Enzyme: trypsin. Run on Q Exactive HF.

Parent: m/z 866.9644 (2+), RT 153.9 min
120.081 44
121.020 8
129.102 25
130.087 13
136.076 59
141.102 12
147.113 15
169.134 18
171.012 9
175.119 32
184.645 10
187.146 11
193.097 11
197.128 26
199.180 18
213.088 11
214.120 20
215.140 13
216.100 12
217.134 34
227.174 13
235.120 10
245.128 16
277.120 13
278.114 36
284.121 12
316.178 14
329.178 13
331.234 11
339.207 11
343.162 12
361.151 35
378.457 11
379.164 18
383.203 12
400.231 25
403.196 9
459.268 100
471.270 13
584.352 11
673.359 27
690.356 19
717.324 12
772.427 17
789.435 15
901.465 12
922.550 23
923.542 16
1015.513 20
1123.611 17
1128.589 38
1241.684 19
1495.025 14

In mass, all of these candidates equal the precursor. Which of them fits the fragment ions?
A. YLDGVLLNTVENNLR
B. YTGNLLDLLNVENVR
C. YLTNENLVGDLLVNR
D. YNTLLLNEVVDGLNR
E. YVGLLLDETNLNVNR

Final answer: D, YNTLLLNEVVDGLNR.

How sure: 99%
Peaks accounted for: 136.076 immonium Y | 175.119 y1 | 278.114 b2 | 343.162 internal NEV | 361.151 b3-H2O | 379.164 b3 | 459.268 y4 | 673.359 y6 | 772.427 y7 | 901.465 y8 | 1015.513 y9 | 1128.589 y10 | 1241.684 y11
Probable co-eluting peptide: HPVVEQVLSEPFISNPLQLAPQR [z=3] - 235.120 b2 | 400.231 y3 | 471.270 y4 | 584.352 y5 | 690.356 b6 | 922.550 y8